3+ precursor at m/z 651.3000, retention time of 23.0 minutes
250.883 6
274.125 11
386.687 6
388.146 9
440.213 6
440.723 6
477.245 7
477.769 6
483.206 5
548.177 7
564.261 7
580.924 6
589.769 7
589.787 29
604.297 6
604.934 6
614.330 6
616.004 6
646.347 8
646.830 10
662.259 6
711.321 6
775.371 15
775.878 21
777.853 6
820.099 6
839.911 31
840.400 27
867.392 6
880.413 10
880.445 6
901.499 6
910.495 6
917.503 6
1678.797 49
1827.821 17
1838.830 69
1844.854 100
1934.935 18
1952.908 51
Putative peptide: IC[+57.0215]EEEIPTTHVEDHSR [0.90]
Chemical formula: C80H126N24O31S
Monoisotopic mass: 1950.8742 Da
Intensity explained: 37%
Backbone bonds with an ion: 5 of 15
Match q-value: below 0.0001
Observed mass: 1950.878 Da
Order taken from the database: E4-I6, P7-T9, H10-R16
Fragment matches:
250.883 6 ?
274.125 11 b2
386.687 6 ?
388.146 9 ?
440.213 6 y7^2
440.723 6 ?
477.245 7 ?
477.769 6 ?
483.206 5 ?
548.177 7 ?
564.261 7 ?
580.924 6 ?
589.769 7 ?
589.787 29 y10^2
604.297 6 ?
604.934 6 ?
614.330 6 ?
616.004 6 ?
646.347 8 ?
646.830 10 ?
662.259 6 ?
711.321 6 ?
775.371 15 y13^2
775.878 21 y13^2+i
777.853 6 ?
820.099 6 ?
839.911 31 y14^2
840.400 27 ?
867.392 6 ?
880.413 10 ?
880.445 6 ?
901.499 6 ?
910.495 6 ?
917.503 6 ?
1678.797 49 y14
1827.821 17 ?
1838.830 69 y15
1844.854 100 ?
1934.935 18 ?
1952.908 51 ?

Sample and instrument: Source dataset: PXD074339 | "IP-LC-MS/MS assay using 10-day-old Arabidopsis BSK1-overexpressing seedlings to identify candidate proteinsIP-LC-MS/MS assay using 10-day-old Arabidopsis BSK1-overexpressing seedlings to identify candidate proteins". This sample is of Arabidopsis thaliana origin. The sample: material: seedlings; time: 10 days; extract: anti-GFP immunoprecipitation. The peptides result from digestion with trypsin. The measurements used timsTOF Pro as the mass spectrometer and CID for fragmentation.